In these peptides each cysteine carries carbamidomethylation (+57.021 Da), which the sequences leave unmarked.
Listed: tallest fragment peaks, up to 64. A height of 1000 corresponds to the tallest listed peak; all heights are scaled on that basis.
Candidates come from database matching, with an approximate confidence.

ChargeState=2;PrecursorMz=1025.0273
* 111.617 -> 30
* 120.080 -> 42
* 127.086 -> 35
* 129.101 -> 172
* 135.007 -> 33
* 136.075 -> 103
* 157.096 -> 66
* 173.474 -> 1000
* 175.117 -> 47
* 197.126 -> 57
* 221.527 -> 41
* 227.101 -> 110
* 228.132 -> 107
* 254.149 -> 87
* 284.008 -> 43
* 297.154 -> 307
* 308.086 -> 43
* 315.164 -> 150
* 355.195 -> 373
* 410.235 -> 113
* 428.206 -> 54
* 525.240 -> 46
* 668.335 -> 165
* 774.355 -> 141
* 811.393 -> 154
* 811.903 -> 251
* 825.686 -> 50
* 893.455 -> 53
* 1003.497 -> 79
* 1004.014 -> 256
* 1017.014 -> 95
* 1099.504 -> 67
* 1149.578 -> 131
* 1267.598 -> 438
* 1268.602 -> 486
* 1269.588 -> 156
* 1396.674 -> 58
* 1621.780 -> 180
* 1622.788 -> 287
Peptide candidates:
* (+43.01)-LASLPEKPAPIDWSYYR | 0.85
* other | 0.15
Chemical formula: C96H141N23O27
Calculated mass: 2048.0367 Da
Protein match: ATP synthase subunit mitochondrial-like protein (ROHU_020031, A0A498LBS5)
Location: 77-93
Precursor neutral mass: 2048.040 Da
Ions assigned: 175.117 -> y1 +R | 774.355 -> y5 | 1099.504 -> y8 +PID | 1267.598 -> y10 +PA | 1621.780 -> y13 +PEK | 811.393 -> y13²⁺ | 157.096 -> b1 +(+43.01)-L | 228.132 -> b2 +A | 315.164 -> b3 +S | 297.154 -> b3-H2O | 410.235 -> b4-H2O | 129.101 -> a1 | 355.195 -> internal PEK | 136.075 -> immonium Y | 1268.602 -> y10 M+1 | 1622.788 -> y13 M+1

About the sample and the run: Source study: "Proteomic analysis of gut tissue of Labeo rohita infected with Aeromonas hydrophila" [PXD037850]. The sample was taken from Labeo rohita. Proteomic comparison of intestine tissue of Labeo rohita (rohu) infected with Aeromonas hydrophila versus PBS-injected controls, sampled 48 hours after challenge. Label-free discovery proteomics on four pooled samples per group, with targeted SRM validation. The protease used was trypsin. Instrument: Orbitrap Fusion, HCD.